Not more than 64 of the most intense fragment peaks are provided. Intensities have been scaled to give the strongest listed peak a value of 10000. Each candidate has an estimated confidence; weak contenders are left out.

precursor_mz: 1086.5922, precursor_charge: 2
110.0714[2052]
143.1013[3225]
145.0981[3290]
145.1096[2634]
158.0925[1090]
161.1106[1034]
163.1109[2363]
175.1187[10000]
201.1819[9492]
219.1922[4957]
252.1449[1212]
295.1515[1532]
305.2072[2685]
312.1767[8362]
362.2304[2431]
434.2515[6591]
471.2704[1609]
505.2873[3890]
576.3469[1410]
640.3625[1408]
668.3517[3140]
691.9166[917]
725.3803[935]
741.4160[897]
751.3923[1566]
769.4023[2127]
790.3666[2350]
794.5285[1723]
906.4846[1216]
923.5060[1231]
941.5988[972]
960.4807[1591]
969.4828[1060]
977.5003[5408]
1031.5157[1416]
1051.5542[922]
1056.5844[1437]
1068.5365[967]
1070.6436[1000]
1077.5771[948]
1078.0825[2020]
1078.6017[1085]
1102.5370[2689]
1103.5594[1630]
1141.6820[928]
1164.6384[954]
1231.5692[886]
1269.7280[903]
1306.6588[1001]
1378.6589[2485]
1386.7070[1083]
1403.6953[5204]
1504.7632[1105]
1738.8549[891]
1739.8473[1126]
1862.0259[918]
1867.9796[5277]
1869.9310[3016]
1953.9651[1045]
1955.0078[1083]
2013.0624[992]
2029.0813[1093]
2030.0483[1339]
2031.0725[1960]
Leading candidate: (+304.21)-GK(+304.21)FEAAGIWYEHR - very strong, 99%
Formula: C87[13C]14H150N26[15N]2O25; Theoretical neutral mass: 2171.1737 Da; Error: -1.8 ppm; Bonds covered: 10 of 12; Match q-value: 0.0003; Protein: isocitrate dehydrogenase (NADP(+)) (C7M84_010014, A0A3R7M382); Residues: 146-158; Organism: Penaeus vannamei; Observed mass: 2171.170 Da; Residues the ladder does not order: W9-E11
Peak assignments: 175.1187 is y1, 312.1767 is y2, 790.3666 is y5, 960.4807 is y7, 1031.5157 is y8, 1102.5370 is y9, 1231.5692 is y10, 1378.6589 is y11, 362.2304 is b1, 794.5285 is b2, 941.5988 is b3, 1070.6436 is b4, 1141.6820 is b5, 1269.7280 is b7, 691.9166 is b8++, 158.0925 is y1-NH3, 295.1515 is y2-NH3, 1077.5771 is precursor-H2O++, 1078.0825 is precursor-NH3++, 110.0714 is imm. H

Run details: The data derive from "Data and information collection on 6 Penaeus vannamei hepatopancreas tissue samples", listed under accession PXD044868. The sample under study is from Penaeus vannamei. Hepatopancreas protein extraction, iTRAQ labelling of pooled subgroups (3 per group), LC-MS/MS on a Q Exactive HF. Protease for the digest: trypsin. Which instrument? Q Exactive HF.